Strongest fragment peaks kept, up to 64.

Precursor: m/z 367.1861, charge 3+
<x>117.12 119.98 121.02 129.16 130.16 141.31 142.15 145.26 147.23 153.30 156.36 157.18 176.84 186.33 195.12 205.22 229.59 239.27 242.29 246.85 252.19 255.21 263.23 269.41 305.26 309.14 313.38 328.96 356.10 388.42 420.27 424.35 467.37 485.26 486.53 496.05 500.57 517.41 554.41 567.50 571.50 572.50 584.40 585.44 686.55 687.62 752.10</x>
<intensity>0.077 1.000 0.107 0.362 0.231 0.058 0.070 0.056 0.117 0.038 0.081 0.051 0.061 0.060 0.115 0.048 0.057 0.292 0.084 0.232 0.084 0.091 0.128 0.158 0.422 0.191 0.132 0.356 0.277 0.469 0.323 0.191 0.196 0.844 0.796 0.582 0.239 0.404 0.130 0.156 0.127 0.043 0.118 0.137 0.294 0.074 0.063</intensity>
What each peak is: 147.23 y1 +K, 388.42 y3 +QL, 517.41 y4 +E, 486.53 y8 2+, 129.16 y1-H2O, 242.29 y2-H2O or b2-H2O
Peptide: QMPEPEQLK
Confidence: probable
Alternatives: -
PTMs: none | Precursor error: -1.3 ppm | Intensity explained: 22% | Backbone bonds with an ion: 4 of 8 | Measured neutral mass: 1098.536 Da | Stretches of unproven order: M2-P5, Q7-L8

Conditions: Digestion enzyme: trypsin. Fragment tolerance: 0.5 m/z.